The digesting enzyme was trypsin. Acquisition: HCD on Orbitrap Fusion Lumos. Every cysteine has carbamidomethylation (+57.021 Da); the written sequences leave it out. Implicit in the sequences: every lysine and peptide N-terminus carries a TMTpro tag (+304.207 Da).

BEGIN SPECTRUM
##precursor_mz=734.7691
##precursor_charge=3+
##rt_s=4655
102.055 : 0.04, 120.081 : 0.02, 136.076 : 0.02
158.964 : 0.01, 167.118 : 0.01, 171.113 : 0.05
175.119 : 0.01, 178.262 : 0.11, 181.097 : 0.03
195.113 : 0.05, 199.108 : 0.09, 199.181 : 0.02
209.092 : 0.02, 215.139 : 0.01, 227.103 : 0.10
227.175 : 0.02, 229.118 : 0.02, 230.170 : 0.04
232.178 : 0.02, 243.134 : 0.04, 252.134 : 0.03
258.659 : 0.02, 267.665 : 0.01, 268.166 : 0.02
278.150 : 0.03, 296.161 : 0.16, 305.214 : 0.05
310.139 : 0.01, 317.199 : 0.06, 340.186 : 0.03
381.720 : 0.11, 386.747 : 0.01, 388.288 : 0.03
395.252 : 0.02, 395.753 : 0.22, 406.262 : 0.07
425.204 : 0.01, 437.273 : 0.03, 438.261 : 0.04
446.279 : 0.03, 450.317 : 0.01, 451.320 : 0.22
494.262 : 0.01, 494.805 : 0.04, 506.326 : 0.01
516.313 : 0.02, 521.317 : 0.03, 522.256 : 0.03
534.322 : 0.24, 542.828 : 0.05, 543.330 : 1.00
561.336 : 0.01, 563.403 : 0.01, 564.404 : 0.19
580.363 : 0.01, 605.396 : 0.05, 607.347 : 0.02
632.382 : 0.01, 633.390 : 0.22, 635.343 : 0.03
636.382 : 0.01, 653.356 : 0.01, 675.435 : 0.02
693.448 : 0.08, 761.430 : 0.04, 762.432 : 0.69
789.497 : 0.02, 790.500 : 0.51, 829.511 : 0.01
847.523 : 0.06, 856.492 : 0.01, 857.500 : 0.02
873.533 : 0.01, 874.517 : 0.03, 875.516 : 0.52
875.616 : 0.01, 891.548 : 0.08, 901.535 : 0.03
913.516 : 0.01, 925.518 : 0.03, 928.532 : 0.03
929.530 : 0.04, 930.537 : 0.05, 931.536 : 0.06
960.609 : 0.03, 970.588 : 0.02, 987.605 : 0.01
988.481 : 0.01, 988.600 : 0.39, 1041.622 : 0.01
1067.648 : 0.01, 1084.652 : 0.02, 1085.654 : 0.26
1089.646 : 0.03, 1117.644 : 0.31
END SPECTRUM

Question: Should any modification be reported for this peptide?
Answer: No, there is none to report.

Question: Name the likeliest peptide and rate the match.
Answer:
#1 TQVELLEPPTPELK: near certain, 99%

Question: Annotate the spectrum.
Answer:
y1	451.320
y2	564.404
y3	693.448
y4	790.500
y4++	395.753
y5	891.548
y5++	446.279
y6++	494.805
y7	1085.654
y7++	543.330
b1	406.262
b2	534.322
b3	633.390
b4	762.432
b5	875.516
b6	988.600
b7	1117.644
y3-H2O	675.435
y4-H2O++	386.747
y5-H2O	873.533
y5-NH3	874.517
y5-H2O++	437.273
y7-H2O	1067.648
b2-H2O	516.313
b5-H2O	857.500
b6-H2O	970.588
a2	506.326
a3	605.396
a5	847.523
a6	960.609
a7	1089.646
internal PP-CO	167.118
internal PT-CO	171.113
internal PT-H2O	181.097
internal PP	195.113
internal PT	199.108
internal LL-CO	199.181
internal EP-H2O	209.092
internal EL-CO	215.139
internal EP	227.103
internal LL	227.175
internal VE	229.118
internal EL	243.134
internal PPT-H2O	278.150
internal PPT	296.161
internal LEP	340.186
internal EPPT	425.204
internal PPTPE	522.256
internal PPTPEL	635.343
imm. E	102.055
whole tag	305.214